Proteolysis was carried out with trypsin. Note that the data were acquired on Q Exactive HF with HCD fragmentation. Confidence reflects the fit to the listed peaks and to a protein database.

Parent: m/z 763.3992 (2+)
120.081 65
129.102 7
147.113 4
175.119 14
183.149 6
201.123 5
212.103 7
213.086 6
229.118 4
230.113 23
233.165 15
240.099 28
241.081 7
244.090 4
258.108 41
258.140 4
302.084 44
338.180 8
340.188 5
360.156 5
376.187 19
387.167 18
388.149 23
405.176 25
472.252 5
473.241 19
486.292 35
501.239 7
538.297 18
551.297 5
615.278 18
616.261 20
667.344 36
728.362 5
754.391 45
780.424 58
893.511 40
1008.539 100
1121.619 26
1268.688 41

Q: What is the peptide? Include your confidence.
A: {"QEFIDIIETVYR": "near certain"}

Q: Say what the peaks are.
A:
- y1, 175.12
- y2, 338.18
- y4, 538.30
- y5, 667.34
- y6, 780.42
- y7, 893.51
- y8, 1008.54
- y9, 1121.62
- y10, 1268.69
- b2, 258.11
- b3, 405.18
- b2-18, 240.10
- b2-17, 241.08
- b3-18, 387.17
- b3-17, 388.15
- b4-17, 501.24
- b5-18, 615.28
- b5-17, 616.26
- b6-18, 728.36
- a2, 230.11
- parent-18(2+), 754.39
- internal TV, 201.12
- internal ID, 229.12
- internal FID, 376.19
- immonium F, 120.08